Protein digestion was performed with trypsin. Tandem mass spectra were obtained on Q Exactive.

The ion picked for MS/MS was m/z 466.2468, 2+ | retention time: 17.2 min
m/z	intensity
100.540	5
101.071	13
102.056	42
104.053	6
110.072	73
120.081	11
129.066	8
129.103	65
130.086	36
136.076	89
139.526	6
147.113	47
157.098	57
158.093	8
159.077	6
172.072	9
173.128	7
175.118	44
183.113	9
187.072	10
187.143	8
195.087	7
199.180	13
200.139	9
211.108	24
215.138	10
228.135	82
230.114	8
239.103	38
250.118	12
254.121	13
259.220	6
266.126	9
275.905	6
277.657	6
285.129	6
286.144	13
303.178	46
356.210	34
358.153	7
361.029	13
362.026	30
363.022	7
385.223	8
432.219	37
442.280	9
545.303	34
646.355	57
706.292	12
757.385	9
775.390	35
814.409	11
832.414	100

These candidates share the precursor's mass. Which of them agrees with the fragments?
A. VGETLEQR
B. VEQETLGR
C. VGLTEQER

Candidate A, VGETLEQR.

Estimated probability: 99%
Assigned peaks:
175.118 y1
303.178 y2
432.219 y3
545.303 y4
646.355 y5
775.390 y6
832.414 y7
157.098 b2
286.144 b3
757.385 b7
158.093 y1-NH3
814.409 y7-H2O
129.103 a2
159.077 internal-GE-CO
187.072 internal-GE
187.143 internal-TL-CO
215.138 internal-TL
101.071 Q immonium
102.056 E immonium